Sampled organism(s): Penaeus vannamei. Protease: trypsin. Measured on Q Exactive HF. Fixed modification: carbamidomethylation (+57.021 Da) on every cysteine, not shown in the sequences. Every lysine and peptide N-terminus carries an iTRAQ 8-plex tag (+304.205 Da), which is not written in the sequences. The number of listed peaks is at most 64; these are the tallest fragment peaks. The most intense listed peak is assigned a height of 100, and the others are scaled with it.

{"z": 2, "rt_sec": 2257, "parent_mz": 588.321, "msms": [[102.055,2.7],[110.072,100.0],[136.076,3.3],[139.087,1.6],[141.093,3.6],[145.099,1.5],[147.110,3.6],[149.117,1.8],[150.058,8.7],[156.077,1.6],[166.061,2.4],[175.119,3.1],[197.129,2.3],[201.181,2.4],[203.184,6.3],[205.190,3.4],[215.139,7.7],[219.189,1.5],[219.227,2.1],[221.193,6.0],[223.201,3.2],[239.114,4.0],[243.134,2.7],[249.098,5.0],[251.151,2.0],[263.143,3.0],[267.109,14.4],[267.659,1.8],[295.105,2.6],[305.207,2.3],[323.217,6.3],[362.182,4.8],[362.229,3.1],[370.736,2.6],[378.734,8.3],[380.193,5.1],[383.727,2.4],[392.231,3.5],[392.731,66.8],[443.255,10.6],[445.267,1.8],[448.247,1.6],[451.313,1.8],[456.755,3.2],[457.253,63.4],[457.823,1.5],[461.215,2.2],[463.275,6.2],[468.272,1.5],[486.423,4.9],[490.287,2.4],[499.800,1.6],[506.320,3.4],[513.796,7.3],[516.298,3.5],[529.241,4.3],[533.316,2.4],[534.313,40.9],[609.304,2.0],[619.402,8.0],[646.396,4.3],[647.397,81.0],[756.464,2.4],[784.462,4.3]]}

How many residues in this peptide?
It contains 8 residues.

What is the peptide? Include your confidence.
GTAIHELM
Confidence: firm, 99%

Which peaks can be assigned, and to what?
102.055 → E immonium
110.072 → H immonium
150.058 → y(1)
215.139 → internal EL-CO
239.114 → internal HE-CO
243.134 → internal EL
249.098 → internal HE-H2O
263.143 → y(2)
267.109 → internal HE
362.182 → internal IHE-H2O
362.229 → b(1)
380.193 → internal IHE
383.727 → b(5)-H2O 2+
392.731 → b(5) 2+
445.267 → b(2)-H2O
448.247 → b(6)-H2O 2+
457.253 → b(6) 2+
463.275 → b(2)
506.320 → a(3)
513.796 → b(7) 2+
516.298 → b(3)-H2O
529.241 → y(4)
534.313 → b(3)
619.402 → a(4)
647.397 → b(4)
756.464 → a(5)
784.462 → b(5)

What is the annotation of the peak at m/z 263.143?
The peak at m/z 263.143 comes from y(2), that is, the last 2 residues (LM), charge 1+.